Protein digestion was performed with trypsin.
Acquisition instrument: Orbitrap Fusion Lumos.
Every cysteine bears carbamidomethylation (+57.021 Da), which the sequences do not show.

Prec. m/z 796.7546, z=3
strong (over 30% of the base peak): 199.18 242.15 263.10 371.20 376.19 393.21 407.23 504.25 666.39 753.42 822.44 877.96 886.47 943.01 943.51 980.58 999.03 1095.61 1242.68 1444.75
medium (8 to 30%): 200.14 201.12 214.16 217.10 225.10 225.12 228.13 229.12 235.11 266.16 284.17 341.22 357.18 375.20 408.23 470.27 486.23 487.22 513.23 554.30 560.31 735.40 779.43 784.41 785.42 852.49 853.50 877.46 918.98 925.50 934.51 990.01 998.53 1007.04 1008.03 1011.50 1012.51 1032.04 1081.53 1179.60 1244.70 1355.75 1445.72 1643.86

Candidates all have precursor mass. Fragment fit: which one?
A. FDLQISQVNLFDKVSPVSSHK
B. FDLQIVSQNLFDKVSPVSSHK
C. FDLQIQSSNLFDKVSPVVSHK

(C)
The number of matched b and y ions is 8 for A, 8 for B and 19 for C.

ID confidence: 0.99
Fragment annotation: {"284.17": "y2", "371.20": "y3", "470.27": "y4", "666.39": "y6", "753.42": "y7", "852.49": "y8", "980.58": "y9", "1095.61": "y10", "1242.68": "y11", "1355.75": "y12", "735.40": "y13^2", "1643.86": "y15", "822.44": "y15^2", "886.47": "y16^2", "943.01": "y17^2", "1007.04": "y18^2", "263.10": "b2", "376.19": "b3", "504.25": "b4", "266.16": "y2-H2O", "877.46": "y16-H2O^2", "877.96": "y16-NH3^2", "934.51": "y17-NH3^2", "998.53": "y18-NH3^2", "486.23": "b4-H2O", "487.22": "b4-NH3", "235.11": "a2", "200.14": "int. NL-CO", "201.12": "int. DL-CO", "214.16": "int. LQ-CO", "225.10": "int. SH", "228.13": "int. NL", "229.12": "int. DL", "242.15": "int. LQ", "357.18": "int. DLQ", "375.20": "int. NLF", "943.51": "y17^2 M+1", "999.03": "y18-NH3^2 M+1"}